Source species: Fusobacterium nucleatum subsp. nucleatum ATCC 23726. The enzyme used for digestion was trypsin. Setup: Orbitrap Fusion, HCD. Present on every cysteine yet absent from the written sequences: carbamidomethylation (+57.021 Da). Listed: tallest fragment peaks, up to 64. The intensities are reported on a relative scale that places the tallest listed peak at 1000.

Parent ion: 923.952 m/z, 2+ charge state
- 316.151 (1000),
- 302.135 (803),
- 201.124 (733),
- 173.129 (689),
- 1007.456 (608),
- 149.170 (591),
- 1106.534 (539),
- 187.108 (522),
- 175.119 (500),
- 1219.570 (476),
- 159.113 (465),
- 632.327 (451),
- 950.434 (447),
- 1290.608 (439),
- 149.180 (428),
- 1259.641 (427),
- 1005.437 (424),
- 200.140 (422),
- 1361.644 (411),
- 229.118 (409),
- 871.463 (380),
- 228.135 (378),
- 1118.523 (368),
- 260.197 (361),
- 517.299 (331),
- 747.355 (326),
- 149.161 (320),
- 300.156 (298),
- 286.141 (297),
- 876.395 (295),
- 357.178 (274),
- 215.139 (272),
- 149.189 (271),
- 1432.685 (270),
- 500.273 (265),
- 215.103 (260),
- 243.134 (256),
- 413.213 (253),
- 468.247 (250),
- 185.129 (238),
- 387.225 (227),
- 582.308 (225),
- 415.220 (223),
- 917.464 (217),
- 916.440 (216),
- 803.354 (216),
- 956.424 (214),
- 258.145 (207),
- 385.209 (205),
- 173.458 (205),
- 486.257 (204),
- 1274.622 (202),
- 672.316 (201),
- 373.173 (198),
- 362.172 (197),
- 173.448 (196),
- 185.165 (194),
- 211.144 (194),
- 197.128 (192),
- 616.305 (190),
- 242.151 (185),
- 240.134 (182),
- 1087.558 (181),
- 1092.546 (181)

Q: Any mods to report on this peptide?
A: No modifications to list.

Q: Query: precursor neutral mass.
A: The neutral mass is 1845.889 Da, from (m/z − 1.00728) × 2.

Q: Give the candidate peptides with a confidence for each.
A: SVDIAAATLEEDDQELK
Confidence: 99%

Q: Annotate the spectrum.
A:
- y2, 260.20
- y4, 517.30
- y5, 632.33
- y6, 747.36
- y7, 876.40
- y8, 1005.44
- y9, 1118.52
- y10, 1219.57
- y11, 1290.61
- y12, 1361.64
- y13, 1432.69
- b2, 187.11
- b3, 302.14
- b4, 415.22
- b5, 486.26
- y4-NH3, 500.27
- y12-H2O++, 672.32
- b5-H2O, 468.25
- a2, 159.11
- a4, 387.23
- int DIA, 300.16

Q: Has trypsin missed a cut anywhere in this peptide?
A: No missed sites.